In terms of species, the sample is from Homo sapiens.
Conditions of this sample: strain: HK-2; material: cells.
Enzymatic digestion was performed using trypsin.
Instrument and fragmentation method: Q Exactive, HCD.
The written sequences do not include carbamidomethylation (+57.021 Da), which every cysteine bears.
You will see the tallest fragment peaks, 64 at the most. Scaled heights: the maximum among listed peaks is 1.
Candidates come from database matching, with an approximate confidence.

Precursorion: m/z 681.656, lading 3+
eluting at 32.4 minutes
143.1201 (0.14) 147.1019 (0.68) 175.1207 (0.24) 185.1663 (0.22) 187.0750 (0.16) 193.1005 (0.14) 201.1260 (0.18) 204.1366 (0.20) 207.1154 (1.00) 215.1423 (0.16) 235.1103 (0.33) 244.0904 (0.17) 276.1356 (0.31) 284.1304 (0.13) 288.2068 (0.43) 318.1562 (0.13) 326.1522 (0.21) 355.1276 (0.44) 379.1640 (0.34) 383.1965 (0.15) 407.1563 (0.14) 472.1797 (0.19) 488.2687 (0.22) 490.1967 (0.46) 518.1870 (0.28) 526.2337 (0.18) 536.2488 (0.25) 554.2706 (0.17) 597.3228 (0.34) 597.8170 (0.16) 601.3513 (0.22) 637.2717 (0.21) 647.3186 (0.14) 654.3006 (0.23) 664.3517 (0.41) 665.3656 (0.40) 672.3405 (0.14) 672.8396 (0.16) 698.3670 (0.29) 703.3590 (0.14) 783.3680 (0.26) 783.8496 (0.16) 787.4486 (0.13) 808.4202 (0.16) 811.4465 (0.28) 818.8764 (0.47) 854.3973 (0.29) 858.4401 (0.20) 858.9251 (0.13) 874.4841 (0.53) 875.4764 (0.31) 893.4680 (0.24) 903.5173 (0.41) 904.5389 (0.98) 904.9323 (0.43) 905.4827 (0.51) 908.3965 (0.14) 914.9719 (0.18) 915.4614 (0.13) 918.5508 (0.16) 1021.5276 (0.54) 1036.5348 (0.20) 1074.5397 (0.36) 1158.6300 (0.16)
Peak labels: y1 175.1207 | y5 601.3513 | y7 787.4486 | y8 874.4841 | y14^2+ 818.8764 | y15^2+ 854.3973 | b2 235.1103 | a2 207.1154
Potential peptides:
#1 SFTAACCSHFSSVLAQNR 0.90
Elemental formula: C85H131N27O28S2 | Monoisotopic mass: 2041.9098 Da | Explained intensity: 18% | Backbone bonds with an ion: 7 of 17 | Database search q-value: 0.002 | Species: Homo sapiens | Termini: one end was not made by the enzyme | Order taken from the database: S1-F2, A5-F10, S12-V13, L14-N17